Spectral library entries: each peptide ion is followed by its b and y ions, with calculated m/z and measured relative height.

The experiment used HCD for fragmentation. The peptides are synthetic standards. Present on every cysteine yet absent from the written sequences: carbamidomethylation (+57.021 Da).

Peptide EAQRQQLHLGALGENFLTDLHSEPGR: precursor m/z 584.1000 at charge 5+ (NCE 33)
175.119 (50) [y(1)]
201.087 (6) [b(2)]
329.193 (65) [y(3)]
341.667 (51) [y(6) 2+]
371.186 (7) [b(6) 2+]
398.209 (41) [y(7) 2+]
427.728 (5) [b(7) 2+]
455.723 (22) [y(8) 2+]
458.236 (16) [y(4)]
485.247 (7) [b(4)]
496.257 (45) [b(8) 2+]
506.246 (100) [y(9) 2+]
511.271 (12) [b(14) 3+]
545.268 (91) [y(5)]
549.285 (8) [b(15) 3+]
552.799 (22) [b(9) 2+]
562.788 (62) [y(10) 2+]
581.310 (63) [b(10) 2+]
598.308 (6) [b(16) 3+]
616.828 (98) [b(11) 2+]
636.323 (22) [y(11) 2+]
673.370 (53) [b(12) 2+]
682.327 (58) [y(6)]
701.881 (60) [b(13) 2+]
766.402 (53) [b(14) 2+]
791.408 (19) [b(21) 3+]
795.411 (19) [y(7)]
811.415 (8) [y(22) 3+]
823.424 (54) [b(15) 2+]
854.448 (36) [b(7)]
863.433 (22) [b(23) 3+]
863.449 (22) [y(23) 3+]
896.958 (6) [b(16) 2+]
910.438 (12) [y(8)]
991.507 (14) [b(8)]
1011.485 (14) [y(9)]
1104.591 (6) [b(9)]

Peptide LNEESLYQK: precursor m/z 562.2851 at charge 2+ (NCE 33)
147.113 (100) [y(1)]
228.134 (88) [b(2)]
275.171 (37) [y(2)]
357.177 (24) [b(3)]
438.235 (82) [y(3)]
551.319 (25) [y(4)]
638.351 (75) [y(5)]
767.393 (56) [y(6)]
896.436 (86) [y(7)]
1010.479 (51) [y(8)]

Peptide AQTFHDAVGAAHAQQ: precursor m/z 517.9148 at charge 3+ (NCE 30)
147.076 (35) [y(1)]
200.103 (54) [b(2)]
275.135 (7) [y(2)]
277.638 (1) [y(5) 2+]
293.143 (1) [b(5) 2+]
301.151 (6) [b(3)]
313.156 (1) [y(6) 2+]
346.172 (6) [y(3)]
350.656 (10) [b(6) 2+]
386.175 (25) [b(7) 2+]
391.201 (5) [y(8) 2+]
435.709 (1) [b(8) 2+]
464.220 (1) [b(9) 2+]
483.231 (16) [y(4)]
484.233 (3) [y(10) 2+]
499.738 (1) [b(10) 2+]
535.257 (1) [b(11) 2+]
552.763 (38) [y(11) 2+]
554.268 (18) [y(5)]
585.278 (3) [b(5)]
603.786 (27) [b(12) 2+]
625.305 (14) [y(6)]
626.297 (12) [y(12) 2+]
639.305 (11) [b(13) 2+]
676.821 (50) [y(13) 2+]
682.327 (100) [y(7)]
700.305 (11) [b(6)]
703.334 (14) [b(14) 2+]
740.850 (3) [y(14) 2+]
771.342 (44) [b(7)]
781.395 (14) [y(8)]
852.432 (9) [y(9)]
870.410 (11) [b(8)]
927.432 (3) [b(9)]
967.459 (11) [y(10)]
998.469 (2) [b(10)]
1069.506 (5) [b(11)]
1104.518 (3) [y(11)]
1206.565 (1) [b(12)]

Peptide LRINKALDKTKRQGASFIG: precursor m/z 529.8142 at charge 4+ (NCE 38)
189.123 (32) [y(2)]
249.163 (6) [b(4) 2+]
270.192 (16) [b(2)]
348.729 (18) [b(6) 2+]
383.277 (7) [b(3)]
405.271 (10) [b(7) 2+]
462.785 (21) [b(8) 2+]
497.319 (15) [b(4)]
526.832 (29) [b(9) 2+]
565.344 (25) [b(15) 3+]
577.356 (10) [b(10) 2+]
594.355 (85) [b(16) 3+]
625.414 (30) [b(5)]
643.378 (100) [b(17) 3+]
696.452 (15) [b(6)]
746.418 (6) [y(14) 2+]
809.536 (10) [b(7)]
847.513 (11) [b(15) 2+]
891.029 (16) [b(16) 2+]
924.562 (45) [b(8)]

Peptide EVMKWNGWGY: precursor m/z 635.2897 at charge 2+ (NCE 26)
182.081 (62) [y(1)]
229.118 (27) [b(2)]
239.103 (100) [y(2)]
360.159 (4) [b(3)]
425.182 (9) [y(3)]
482.203 (5) [y(4)]
516.242 (2) [b(8) 2+]
521.234 (9) [y(8) 2+]
544.753 (11) [b(9) 2+]
596.246 (4) [y(5)]
674.333 (4) [b(5)]
782.326 (9) [y(6)]
788.376 (8) [b(6)]
845.397 (19) [b(7)]
910.421 (27) [y(7)]
1031.477 (27) [b(8)]
1041.461 (55) [y(8)]
1088.498 (15) [b(9)]

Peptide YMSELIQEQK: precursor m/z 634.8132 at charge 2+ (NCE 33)
147.113 (22) [y(1)]
275.171 (21) [y(2)]
295.111 (41) [b(2)]
382.143 (10) [b(3)]
404.214 (23) [y(3)]
511.186 (5) [b(4)]
532.273 (42) [y(4)]
624.270 (2) [b(5)]
645.357 (36) [y(5)]
737.354 (2) [b(6)]
758.441 (29) [y(6)]
887.483 (14) [y(7)]
974.515 (100) [y(8)]
1105.556 (13) [y(9)]

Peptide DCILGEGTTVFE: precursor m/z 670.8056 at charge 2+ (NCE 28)
148.060 (38) [y(1)]
276.065 (31) [b(2)]
295.129 (100) [y(2)]
389.149 (29) [b(3)]
394.197 (3) [y(3)]
495.245 (4) [y(4)]
502.233 (11) [b(4)]
559.254 (4) [b(5)]
596.293 (1) [y(5)]
653.314 (7) [y(6)]
688.297 (12) [b(6)]
745.319 (4) [b(7)]
839.378 (4) [y(8)]
846.366 (4) [b(8)]
947.414 (3) [b(9)]
952.462 (3) [y(9)]
1046.482 (3) [b(10)]

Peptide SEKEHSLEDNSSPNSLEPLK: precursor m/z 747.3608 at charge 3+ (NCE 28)
147.113 (10) [y(1)]
217.082 (9) [b(2)]
357.250 (36) [y(3)]
406.201 (3) [b(7) 2+]
449.256 (49) [y(8) 2+]
470.722 (9) [b(8) 2+]
474.219 (3) [b(4)]
486.292 (6) [y(4)]
492.772 (10) [y(9) 2+]
528.236 (12) [b(9) 2+]
585.257 (18) [b(10) 2+]
599.376 (3) [y(5)]
628.773 (20) [b(11) 2+]
672.289 (25) [b(12) 2+]
686.408 (8) [y(6)]
698.310 (5) [b(6)]
715.344 (6) [y(13) 2+]
720.815 (3) [b(13) 2+]
800.451 (11) [y(7)]
811.394 (6) [b(7)]
821.353 (5) [b(15) 2+]
877.895 (4) [b(16) 2+]
897.504 (100) [y(8)]
940.437 (6) [b(8)]
942.416 (10) [b(17) 2+]
948.453 (6) [y(17) 2+]
984.536 (24) [y(9)]
1012.500 (2) [y(18) 2+]
1055.464 (5) [b(9)]
1071.568 (13) [y(10)]
1169.507 (5) [b(10)]
1185.611 (5) [y(11)]
1256.539 (4) [b(11)]
1300.638 (4) [y(12)]
1343.571 (7) [b(12)]